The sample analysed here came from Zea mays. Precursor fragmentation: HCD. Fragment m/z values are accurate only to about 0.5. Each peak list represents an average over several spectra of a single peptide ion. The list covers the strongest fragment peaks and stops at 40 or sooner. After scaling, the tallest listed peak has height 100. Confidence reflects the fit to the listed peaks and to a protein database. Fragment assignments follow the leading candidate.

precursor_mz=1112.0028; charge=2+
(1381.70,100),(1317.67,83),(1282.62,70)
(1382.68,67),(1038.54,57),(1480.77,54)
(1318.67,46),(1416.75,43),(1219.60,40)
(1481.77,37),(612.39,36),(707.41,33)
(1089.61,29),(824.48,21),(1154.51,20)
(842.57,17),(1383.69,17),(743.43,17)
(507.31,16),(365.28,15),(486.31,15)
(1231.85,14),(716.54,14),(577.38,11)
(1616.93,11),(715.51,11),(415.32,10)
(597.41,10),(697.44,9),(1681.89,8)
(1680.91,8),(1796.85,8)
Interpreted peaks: 507.31 (y4), 1038.54 (y9), 1282.62 (y11), 1381.70 (y12), 1480.77 (y13), 1680.91 (y15), 743.43 (b7), 842.57 (b8), 612.39 (b6-H2O), 824.48 (b8-H2O), 715.51 (a7), 577.38 (y5-NH3 or y10(2+)), 1382.68 (y12 M+1), 1481.77 (y13 M+1), 1681.89 (y15 M+1)
Sequence: EQGLDSLVVEDGSNWSM(+15.99)GQR
Confidence: 0.85
Other contenders: none close
Molecular formula: C91H143N27O36S
Bonds covered: 6 of 19